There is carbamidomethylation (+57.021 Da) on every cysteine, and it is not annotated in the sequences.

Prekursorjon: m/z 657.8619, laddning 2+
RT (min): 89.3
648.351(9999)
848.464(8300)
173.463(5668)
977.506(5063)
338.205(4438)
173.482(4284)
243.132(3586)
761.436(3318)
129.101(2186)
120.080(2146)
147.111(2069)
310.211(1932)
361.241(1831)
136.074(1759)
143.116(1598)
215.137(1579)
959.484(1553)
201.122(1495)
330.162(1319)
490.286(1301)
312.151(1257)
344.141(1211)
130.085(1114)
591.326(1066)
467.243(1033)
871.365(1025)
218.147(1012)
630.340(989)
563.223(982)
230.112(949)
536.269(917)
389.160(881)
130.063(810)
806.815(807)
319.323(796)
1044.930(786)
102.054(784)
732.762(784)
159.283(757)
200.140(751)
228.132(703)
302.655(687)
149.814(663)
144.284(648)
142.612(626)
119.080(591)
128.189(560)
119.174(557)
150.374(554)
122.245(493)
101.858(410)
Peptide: (-17.03)-QLIESLGTETLK
Conf.: 99%
Molecular formula: C58H99N13O21
Precursor mass error: +1.1 ppm
Intensity explained: 64%
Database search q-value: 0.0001
Neutral mass: 1313.709 Da
Residues whose order the peaks leave open: Q1-I3, T10-L11
Fragment annotation:
648.351(9999) [y6]
848.464(8300) [y8]
173.463(5668) [?]
977.506(5063) [y9]
338.205(4438) [b3]
173.482(4284) [?]
243.132(3586) [IE internal]
761.436(3318) [y7]
129.101(2186) [y1-H2O]
120.080(2146) [?]
147.111(2069) [y1]
310.211(1932) [a3]
361.241(1831) [y3]
136.074(1759) [?]
143.116(1598) [?]
215.137(1579) [TL internal]
959.484(1553) [y9-H2O]
201.122(1495) [SL internal]
330.162(1319) [IES internal]
490.286(1301) [y4]
312.151(1257) [IES-H2O internal]
344.141(1211) [?]
130.085(1114) [y1-NH3]
591.326(1066) [y5]
467.243(1033) [b4]
871.365(1025) [?]
218.147(1012) [?]
630.340(989) [y6-H2O]
563.223(982) [?]
230.112(949) [?]
536.269(917) [b5-H2O]
389.160(881) [GTET internal]
130.063(810) [?]
806.815(807) [?]
319.323(796) [?]
1044.930(786) [?]
102.054(784) [immonium E]
732.762(784) [?]
159.283(757) [?]
200.140(751) [?]
228.132(703) [?]
302.655(687) [?]
149.814(663) [?]
144.284(648) [?]
142.612(626) [?]
119.080(591) [?]
128.189(560) [?]
119.174(557) [?]
150.374(554) [?]
122.245(493) [?]
101.858(410) [?]

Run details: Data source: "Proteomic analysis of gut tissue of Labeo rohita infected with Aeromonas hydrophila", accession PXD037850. Source organism: Labeo rohita. Peptides were produced with trypsin as the protease. Data were collected with HCD fragmentation on Orbitrap Fusion.